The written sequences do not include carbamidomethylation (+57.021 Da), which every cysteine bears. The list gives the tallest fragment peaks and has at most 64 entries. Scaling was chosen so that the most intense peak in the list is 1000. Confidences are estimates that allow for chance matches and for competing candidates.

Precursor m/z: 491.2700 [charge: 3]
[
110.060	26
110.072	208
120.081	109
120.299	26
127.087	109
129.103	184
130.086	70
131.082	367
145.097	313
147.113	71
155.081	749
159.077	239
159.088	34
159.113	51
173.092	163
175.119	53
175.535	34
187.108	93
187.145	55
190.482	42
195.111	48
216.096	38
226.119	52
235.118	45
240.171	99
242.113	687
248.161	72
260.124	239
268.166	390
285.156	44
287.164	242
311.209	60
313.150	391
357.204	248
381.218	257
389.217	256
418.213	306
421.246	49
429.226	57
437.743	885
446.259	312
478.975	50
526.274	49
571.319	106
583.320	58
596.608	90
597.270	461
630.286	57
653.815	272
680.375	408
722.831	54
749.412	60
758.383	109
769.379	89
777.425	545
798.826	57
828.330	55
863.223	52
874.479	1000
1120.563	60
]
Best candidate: SATAPGLPPPHPTTK
Estimated probability: 99%
Mods: none | Formula: C66H106N18O20 | Taxon: Homo sapiens | Measured neutral mass: 1470.788 Da
Identified fragments:
147.113	y1
248.161	y2
446.259	y4
583.320	y5
680.375	y6
777.425	y7
389.217	y7^2+
874.479	y8
437.743	y8^2+
571.319	y11^2+
159.077	b2
260.124	b3
129.103	y1-H2O
130.086	y1-NH3
242.113	b3-H2O
313.150	b4-H2O
131.082	a2
127.087	internal PG-CO
145.097	internal AT-CO
155.081	internal PG
173.092	internal AT
195.111	internal PP
226.119	internal APG
235.118	internal PH
268.166	internal PGL
429.226	internal PPPH
526.274	internal PPPHP
110.072	imm. H

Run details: Sample species: Homo sapiens. The data were collected using HCD fragmentation.